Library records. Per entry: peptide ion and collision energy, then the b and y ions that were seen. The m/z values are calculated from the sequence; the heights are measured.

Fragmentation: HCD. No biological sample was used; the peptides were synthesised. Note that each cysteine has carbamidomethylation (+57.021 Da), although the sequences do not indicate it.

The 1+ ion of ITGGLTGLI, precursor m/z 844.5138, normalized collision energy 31
215.139	23	b2
245.186	9	y2
272.160	45	b3
329.182	100	b4
403.255	18	y4
442.266	38	b5
600.335	59	b7
713.419	31	b8

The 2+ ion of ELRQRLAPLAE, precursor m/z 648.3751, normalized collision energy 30
148.060	4	y1
219.098	8	y2
243.134	1	b2
332.182	1	y3
399.235	3	b3
429.234	16	y4
434.262	6	b7(2+)
500.271	3	y5
527.312	3	y9(2+)
539.330	8	b9(2+)
574.849	20	b10(2+)
583.854	100	y10(2+)
769.457	2	y7
867.516	2	b7
897.515	4	y8

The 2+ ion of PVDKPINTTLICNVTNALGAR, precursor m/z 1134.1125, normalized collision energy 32
197.128	26	b2
303.178	24	y3
312.155	79	b3
440.250	57	b4
650.387	19	b6
914.491	22	y17(2+)
915.501	18	y9
978.538	26	y18(2+)
1036.052	13	y19(2+)
1075.531	51	y10
1079.609	18	b10
1188.615	42	y11
1192.694	18	b11
1301.699	23	y12
1402.747	37	y13
1503.795	33	y14
1617.838	40	y15
1827.974	100	y17

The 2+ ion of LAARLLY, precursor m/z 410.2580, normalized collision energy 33
182.081	22	y1
185.128	9	b2
295.165	2	y2
412.267	17	b4
525.351	20	b5
564.350	5	y4
635.388	65	y5
638.435	12	b6
706.425	100	y6

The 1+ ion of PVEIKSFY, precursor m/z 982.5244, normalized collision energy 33
197.128	24	b2
326.171	100	b3
329.150	3	y2
439.255	25	b4
544.277	17	y4
567.350	8	b5
654.382	11	b6
657.361	7	y5
801.451	6	b7

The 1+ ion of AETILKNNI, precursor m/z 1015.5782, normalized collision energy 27
302.135	40	b3
415.219	77	b4
488.283	100	y4
528.303	44	b5
601.367	52	y5
656.398	12	b6
770.441	56	b7
815.499	10	y7
884.484	45	b8